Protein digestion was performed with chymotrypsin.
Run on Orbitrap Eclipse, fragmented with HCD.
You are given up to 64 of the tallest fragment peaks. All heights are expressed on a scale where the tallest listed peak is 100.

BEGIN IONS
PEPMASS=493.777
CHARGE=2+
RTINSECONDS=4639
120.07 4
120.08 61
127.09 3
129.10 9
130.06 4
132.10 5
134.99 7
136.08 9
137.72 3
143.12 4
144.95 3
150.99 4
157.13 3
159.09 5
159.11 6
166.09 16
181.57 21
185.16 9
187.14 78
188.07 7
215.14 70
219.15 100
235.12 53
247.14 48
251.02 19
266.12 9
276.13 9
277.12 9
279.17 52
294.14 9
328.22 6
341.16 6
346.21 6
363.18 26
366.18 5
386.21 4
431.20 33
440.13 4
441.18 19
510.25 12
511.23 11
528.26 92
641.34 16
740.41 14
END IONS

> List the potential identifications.
VFVIPHQF, probability 99%

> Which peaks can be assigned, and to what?
y1 (166.09) | y2 (294.14) | y3 (431.20) | y4 (528.26) | y5 (641.34) | y6 (740.41) | b2 (247.14) | b3 (346.21) | y2-H2O (276.13) | y2-NH3 (277.12) | y4-H2O (510.25) | y4-NH3 (511.23) | a2 (219.15) | int. PH (235.12) | int. HQ (266.12) | int. PHQ (363.18) | Imm-F (120.08)